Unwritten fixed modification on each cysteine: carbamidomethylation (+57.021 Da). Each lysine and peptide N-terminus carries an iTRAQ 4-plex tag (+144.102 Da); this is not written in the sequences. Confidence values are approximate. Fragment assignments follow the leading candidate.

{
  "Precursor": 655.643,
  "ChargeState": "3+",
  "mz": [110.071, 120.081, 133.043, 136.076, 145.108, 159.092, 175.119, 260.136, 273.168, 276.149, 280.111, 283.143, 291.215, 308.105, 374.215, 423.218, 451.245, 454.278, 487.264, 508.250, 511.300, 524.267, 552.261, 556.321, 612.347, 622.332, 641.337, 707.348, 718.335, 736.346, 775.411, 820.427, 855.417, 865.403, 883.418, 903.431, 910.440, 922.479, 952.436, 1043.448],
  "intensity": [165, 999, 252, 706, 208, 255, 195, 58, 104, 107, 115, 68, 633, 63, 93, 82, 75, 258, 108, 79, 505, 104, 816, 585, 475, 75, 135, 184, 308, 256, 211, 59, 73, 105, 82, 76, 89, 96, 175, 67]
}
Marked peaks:
  120.081 imm. F
  133.043 imm. C(cam)
  136.076 imm. Y
  145.108 cleaved tag
  276.149 b1
  280.111 FC-CO internal
  291.215 y1
  308.105 FC internal
  423.218 b2
  454.278 y2
  511.300 y3
  524.267 a3
  552.261 b3
  612.347 y4
  718.335 b5-H2O
  736.346 b5
  775.411 y5
  855.417 a6
  865.403 b6-H2O
  883.418 b6
  922.479 y6
  1043.448 b7
Matches:
1. MFEPSFCFYTGYK, very high
Modified residues: only the fixed ones
Molecular formula: C88[13C]6H129N17[15N]2O23S2
Backbone bonds with an ion: 11 of 12
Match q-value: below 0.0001
From protein: Dynein axonemal heavy chain 8 (Dnah8, Q91XQ0)
Observed mass: 1963.907 Da
Residues whose order the peaks leave open: P4-S5

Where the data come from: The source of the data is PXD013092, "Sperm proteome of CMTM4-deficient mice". Taxon: Mus musculus. Experimental condition: material: sperm; itraq mix: Cmtm4 knockout and wild type. Proteolytic enzyme: trypsin. MS/MS acquired on Q Exactive.